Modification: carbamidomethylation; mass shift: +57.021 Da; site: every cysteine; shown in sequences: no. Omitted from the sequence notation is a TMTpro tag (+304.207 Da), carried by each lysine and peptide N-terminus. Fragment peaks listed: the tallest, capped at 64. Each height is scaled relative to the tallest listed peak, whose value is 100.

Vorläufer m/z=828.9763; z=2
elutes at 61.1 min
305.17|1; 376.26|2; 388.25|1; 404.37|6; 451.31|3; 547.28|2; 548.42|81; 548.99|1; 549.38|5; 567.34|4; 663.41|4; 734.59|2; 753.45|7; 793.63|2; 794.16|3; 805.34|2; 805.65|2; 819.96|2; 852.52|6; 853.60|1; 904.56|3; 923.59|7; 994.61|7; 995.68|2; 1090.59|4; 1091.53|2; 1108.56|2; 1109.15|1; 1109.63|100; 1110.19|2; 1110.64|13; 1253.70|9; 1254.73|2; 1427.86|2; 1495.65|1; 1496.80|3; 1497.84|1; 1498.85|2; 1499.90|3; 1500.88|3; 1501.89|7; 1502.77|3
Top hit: VYGEVAADPK (almost certain, 99%)
Intensity explained: 78%
Measured neutral mass: 1655.938 Da
Peak labels:
305.17|1 unknown; 376.26|2 unknown; 388.25|1 unknown; 404.37|6 b1+; 451.31|3 y1+; 547.28|2 unknown; 548.42|81 y2+; 548.99|1 unknown; 549.38|5 unknown; 567.34|4 b2+; 663.41|4 y3+; 734.59|2 y4+; 753.45|7 b4+; 793.63|2 unknown; 794.16|3 unknown; 805.34|2 unknown; 805.65|2 unknown; 819.96|2 unknown; 852.52|6 b5+; 853.60|1 b5+ 13C; 904.56|3 y6+; 923.59|7 b6+; 994.61|7 b7+; 995.68|2 b7+ 13C; 1090.59|4 y8+; 1091.53|2 unknown; 1108.56|2 unknown; 1109.15|1 unknown; 1109.63|100 b8+; 1110.19|2 unknown; 1110.64|13 unknown; 1253.70|9 y9+; 1254.73|2 y9+ 13C; 1427.86|2 unknown; 1495.65|1 unknown; 1496.80|3 unknown; 1497.84|1 unknown; 1498.85|2 unknown; 1499.90|3 unknown; 1500.88|3 unknown; 1501.89|7 unknown; 1502.77|3 unknown

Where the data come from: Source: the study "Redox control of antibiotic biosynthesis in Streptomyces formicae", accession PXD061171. This sample is of Streptomyces formicae origin. Experimental condition: material: whole-cell biomass; medium: SFM agar; time: 5 days growth. Protease for the digest: trypsin. Tandem mass spectra were obtained on Orbitrap Eclipse by means of CID fragmentation. Low-resolution MS/MS; allow 0.5 m/z on fragment masses.